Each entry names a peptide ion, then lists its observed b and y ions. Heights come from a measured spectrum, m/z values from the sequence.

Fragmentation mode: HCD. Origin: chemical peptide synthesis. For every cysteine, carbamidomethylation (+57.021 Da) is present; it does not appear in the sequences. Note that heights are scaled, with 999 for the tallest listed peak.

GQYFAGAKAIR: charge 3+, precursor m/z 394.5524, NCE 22
186.087 180 b_2
308.200 30 y_6^2
343.719 120 y_7^2
359.240 20 y_3
417.253 260 y_8^2
487.335 20 y_4
498.785 999 y_9^2
615.394 40 y_6
686.431 80 y_7

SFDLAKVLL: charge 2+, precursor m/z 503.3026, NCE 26
132.102 330 y_1
235.108 609 b_2
245.186 160 y_2
344.254 20 y_3
350.135 639 b_3
381.213 20 b_7^2
437.755 20 b_8^2
459.787 50 y_8^2
463.219 80 b_4
472.349 170 y_4
534.256 110 b_5
543.386 480 y_5
656.471 290 y_6
662.351 70 b_6
761.419 470 b_7
771.497 999 y_7
874.503 290 b_8

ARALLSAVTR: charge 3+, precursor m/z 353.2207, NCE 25
175.119 200 y_1
188.121 60 y_3^2
223.640 30 y_4^2
228.146 20 b_2
267.156 40 y_5^2
276.167 519 y_2
299.183 110 b_3
306.695 60 b_6^2
375.235 979 y_3
412.267 999 b_4
446.272 619 y_4
525.351 529 b_5
533.304 969 y_5
612.383 210 b_6
646.388 30 y_6
683.420 170 b_7

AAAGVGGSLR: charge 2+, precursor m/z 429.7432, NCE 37
143.081 450 b_2
175.119 260 y_1
214.119 60 b_3
271.140 100 b_4
288.203 10 y_2
375.235 20 y_3
432.257 110 y_4
489.278 999 y_5
588.346 160 y_6
645.368 500 y_7
716.405 340 y_8
787.442 30 y_9

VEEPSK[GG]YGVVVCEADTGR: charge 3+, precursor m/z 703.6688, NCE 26
175.119 60 y_1
229.118 559 b_2
232.140 30 y_2
333.188 150 y_3
358.161 250 b_3
404.666 250 y_7^2
448.215 130 y_4
454.201 180 y_8^2
455.214 10 b_4
502.738 20 b_8^2
503.735 50 y_9^2
519.252 260 y_5
542.246 20 b_5
552.272 160 b_9^2
601.806 100 b_10^2
648.295 410 y_6
651.340 30 b_11^2
663.311 30 y_12^2
731.356 10 b_12^2
784.384 90 b_6
808.325 999 y_7
827.896 50 y_14^2
876.423 829 y_15^2
907.394 649 y_8
940.944 150 y_16^2
947.447 170 b_7
1004.468 80 b_8
1005.465 50 y_17^2
1006.462 280 y_9
1103.537 240 b_9
1105.531 50 y_10
1162.552 120 y_11
1202.605 180 b_10
1301.674 50 b_11
1325.615 60 y_12

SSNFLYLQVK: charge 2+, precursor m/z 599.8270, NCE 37
147.113 360 y_1
175.071 340 b_2
246.181 529 y_2
289.114 380 b_3
374.240 440 y_3
436.183 220 b_4
487.324 729 y_4
549.267 30 b_5
650.387 999 y_5
763.471 579 y_6
910.540 180 y_7
1024.583 40 y_8

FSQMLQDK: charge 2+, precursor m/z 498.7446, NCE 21
147.113 170 y_1
235.108 549 b_2
262.140 200 y_2
363.166 190 b_3
381.694 330 y_6^2
390.198 220 y_3
425.210 150 y_7^2
494.207 110 b_4
503.282 390 y_4
607.291 130 b_5
634.323 779 y_5
735.349 30 b_6
762.381 999 y_6
849.413 789 y_7

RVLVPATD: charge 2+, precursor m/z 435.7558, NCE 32
134.045 140 y_1
235.092 280 y_2
256.177 20 b_2
369.261 190 b_3
403.182 60 y_4
468.329 999 b_4
565.382 40 b_5
636.419 559 b_6
737.467 40 b_7

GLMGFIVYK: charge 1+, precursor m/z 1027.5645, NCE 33
147.113 250 y_1
171.113 60 b_2
302.153 120 b_3
310.176 709 y_2
359.175 360 b_4
409.245 659 y_3
506.243 999 b_5
522.329 360 y_4
619.327 460 b_6
669.397 60 y_5
718.396 140 b_7
726.419 180 y_6
857.459 120 y_7
881.459 30 b_8

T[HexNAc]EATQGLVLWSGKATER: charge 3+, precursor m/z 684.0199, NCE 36
175.119 240 y_1
304.162 40 y_2
405.209 40 y_3
467.741 50 y_8^2
476.246 170 y_4
524.283 60 y_9^2
604.341 40 y_5
658.870 190 y_12^2
661.363 300 y_6
722.899 120 y_13^2
748.395 729 y_7
773.423 120 y_14^2
808.941 110 y_15^2
934.474 919 y_8
1047.558 999 y_9
1146.627 839 y_10
1259.711 180 y_11
1316.732 599 y_12
1444.791 140 y_13

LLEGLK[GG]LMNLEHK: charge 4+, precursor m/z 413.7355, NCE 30
147.113 200 y_1
227.175 460 b_2
284.172 569 y_2
320.674 80 y_5^2
386.195 150 y_6^2
413.239 370 b_4
413.901 70 y_9^3
442.737 170 y_7^2
526.298 380 y_4
563.805 190 y_8^2
620.360 290 b_10^2
640.341 999 y_5
648.858 200 y_10^2
684.881 90 b_11^2
713.380 150 y_11^2
771.382 559 y_6
884.466 430 y_7

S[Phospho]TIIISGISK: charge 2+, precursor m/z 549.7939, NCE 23
147.113 60 y_1
234.145 60 y_2
269.053 50 b_2
347.229 20 y_3
382.137 320 b_3
404.250 90 y_4
415.771 120 y_8^2
466.295 30 y_9^2
491.282 310 y_5
495.221 120 b_4
604.366 689 y_6
608.305 30 b_5
717.451 999 y_7
830.535 180 y_8
931.582 20 y_9
952.475 10 b_9